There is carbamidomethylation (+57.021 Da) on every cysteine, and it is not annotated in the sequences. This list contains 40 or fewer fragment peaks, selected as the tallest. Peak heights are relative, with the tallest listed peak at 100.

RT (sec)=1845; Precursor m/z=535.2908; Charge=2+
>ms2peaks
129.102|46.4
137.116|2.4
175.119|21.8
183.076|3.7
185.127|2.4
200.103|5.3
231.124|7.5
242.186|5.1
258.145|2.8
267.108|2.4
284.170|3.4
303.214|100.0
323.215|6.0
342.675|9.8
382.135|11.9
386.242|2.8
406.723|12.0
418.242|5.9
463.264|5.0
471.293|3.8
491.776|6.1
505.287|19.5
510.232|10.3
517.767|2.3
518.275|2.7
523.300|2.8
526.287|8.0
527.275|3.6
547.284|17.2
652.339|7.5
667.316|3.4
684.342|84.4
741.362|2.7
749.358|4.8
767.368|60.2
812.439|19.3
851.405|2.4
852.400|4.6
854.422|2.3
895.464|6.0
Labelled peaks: 175.119: y1 +R, 303.214: y2 +K, 418.242: y3 +D, 547.284: y4 +E, 684.342: y5 +H, 342.675: y5++, 812.439: y6 +K, 406.723: y6++, 463.264: y7++ +L, 491.776: y8++ +G, 258.145: b3 +SGL, 386.242: b4 +K, 523.300: b5 +H, 652.339: b6 +E, 767.368: b7 +D, 895.464: b8 +K, 667.316: y5-NH3, 505.287: b5-H2O, 749.358: b7-H2O, 526.287: precursor-H2O++, 242.186: int(LK), 267.108: int(HE), 382.135: int(HED), 510.232: int(KHED)
Putative peptide: SGLKHEDKR, probability 99%
Modifications: none
Error: -0.5 ppm
Share of listed intensity explained: 81%
Protein: SERPINE1 mRNA-binding protein 1 (SERBP1, Q8NC51)
Residues: 208-216
Measured neutral mass: 1068.567 Da
Residues whose order the peaks leave open: none

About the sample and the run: Cleaved with trypsin. The instrument in this experiment was Orbitrap Fusion; ions were fragmented by HCD.